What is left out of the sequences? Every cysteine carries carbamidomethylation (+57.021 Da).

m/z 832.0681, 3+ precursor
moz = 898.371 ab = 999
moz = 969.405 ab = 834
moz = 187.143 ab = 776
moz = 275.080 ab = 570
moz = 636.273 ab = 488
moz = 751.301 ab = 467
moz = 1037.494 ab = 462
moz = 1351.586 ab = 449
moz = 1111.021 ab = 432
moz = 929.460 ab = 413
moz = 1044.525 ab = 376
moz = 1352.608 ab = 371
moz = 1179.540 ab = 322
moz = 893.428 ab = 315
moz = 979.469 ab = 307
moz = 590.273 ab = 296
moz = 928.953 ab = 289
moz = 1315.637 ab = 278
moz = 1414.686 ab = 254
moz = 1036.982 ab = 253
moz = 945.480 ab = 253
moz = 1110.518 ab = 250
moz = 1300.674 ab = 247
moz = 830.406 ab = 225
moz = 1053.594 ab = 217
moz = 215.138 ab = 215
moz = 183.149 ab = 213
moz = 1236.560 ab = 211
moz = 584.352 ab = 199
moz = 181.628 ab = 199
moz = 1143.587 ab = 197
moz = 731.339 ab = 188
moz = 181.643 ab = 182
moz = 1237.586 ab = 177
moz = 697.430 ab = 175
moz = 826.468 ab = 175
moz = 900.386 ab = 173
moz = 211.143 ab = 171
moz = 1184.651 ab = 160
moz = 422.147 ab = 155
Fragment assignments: 636.273 is y5, 751.301 is y6 +D, 898.371 is y7 +F, 969.405 is y8 +A, 1179.540 is y10 +PL, 590.273 is y10²⁺, 1236.560 is y11 +G, 1351.586 is y12 +N[Deamidated], 215.138 is b2 +TL, 1044.525 is b9, 1143.587 is b10 +V, 1315.637 is b12 +N[Deamidated]G, 187.143 is a2, 183.149 is int PL-CO, 211.143 is int PL
Matches:
  TLTEGKWEVVN[Deamidated]GPLAFDSMENR	90%
Modifications: deamidation on N11
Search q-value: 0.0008
Protein: Dipeptidyl aminopeptidase B (DAP2, P18962)
Location: 427-448

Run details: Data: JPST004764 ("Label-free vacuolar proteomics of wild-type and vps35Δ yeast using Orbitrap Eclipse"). The sample analysed here came from Saccharomyces cerevisiae. Conditions of this sample: strain: BY4741; material: isolated vacuoles; genotype: vps35 deletion; time: stationary phase. For digestion, trypsin was used. MS2 spectra: HCD, acquired on Orbitrap Eclipse.